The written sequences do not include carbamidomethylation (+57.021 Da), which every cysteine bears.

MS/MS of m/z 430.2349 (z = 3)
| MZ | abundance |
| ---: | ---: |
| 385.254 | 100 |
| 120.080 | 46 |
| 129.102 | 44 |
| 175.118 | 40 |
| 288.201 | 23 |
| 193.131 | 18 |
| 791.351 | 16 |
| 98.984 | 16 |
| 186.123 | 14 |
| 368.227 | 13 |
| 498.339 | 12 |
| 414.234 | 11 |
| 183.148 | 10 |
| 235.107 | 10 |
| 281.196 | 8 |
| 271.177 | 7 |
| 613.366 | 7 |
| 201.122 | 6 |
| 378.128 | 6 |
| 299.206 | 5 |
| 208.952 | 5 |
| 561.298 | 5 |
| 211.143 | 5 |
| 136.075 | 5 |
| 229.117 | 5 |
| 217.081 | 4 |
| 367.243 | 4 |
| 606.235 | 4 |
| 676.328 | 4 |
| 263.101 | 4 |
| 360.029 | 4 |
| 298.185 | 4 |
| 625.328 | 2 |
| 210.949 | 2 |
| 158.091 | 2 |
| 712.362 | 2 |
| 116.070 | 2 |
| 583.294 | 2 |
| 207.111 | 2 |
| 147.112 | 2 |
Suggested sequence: GKLDFDDLPLR, near certain
Modifications: none
Molecular formula: C58H93N15O18
Order not fixed by the main ion series: G1-K2
Annotation:
120.080 imm. F
158.091 y1-NH3
175.118 y1
183.148 internal LP-CO
186.123 b2
193.131 y3++
201.122 internal LD-CO
211.143 internal LP
229.117 internal LD
235.107 internal DF-CO
263.101 internal DF
271.177 y2-NH3
281.196 b3-H2O
288.201 y2
298.185 y5-H2O++
299.206 b3
367.243 y3-H2O
368.227 y3-NH3
378.128 internal DFD
385.254 y3
414.234 b4
498.339 y4
561.298 b5
613.366 y5
676.328 b6
791.351 b7

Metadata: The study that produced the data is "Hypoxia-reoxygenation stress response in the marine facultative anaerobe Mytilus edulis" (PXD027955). This one is from Mytilus edulis. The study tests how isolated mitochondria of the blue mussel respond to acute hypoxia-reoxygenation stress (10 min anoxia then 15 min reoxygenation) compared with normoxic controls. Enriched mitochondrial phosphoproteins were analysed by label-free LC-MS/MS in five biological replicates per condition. Experimental condition: material: digestive gland mitochondria; extract: phosphoprotein enrichment; treatment: hypoxia-reoxygenation (10 min anoxia, 15 min reoxygenation). The peptides come from proteins digested with trypsin. Note that the instrument was Q Exactive.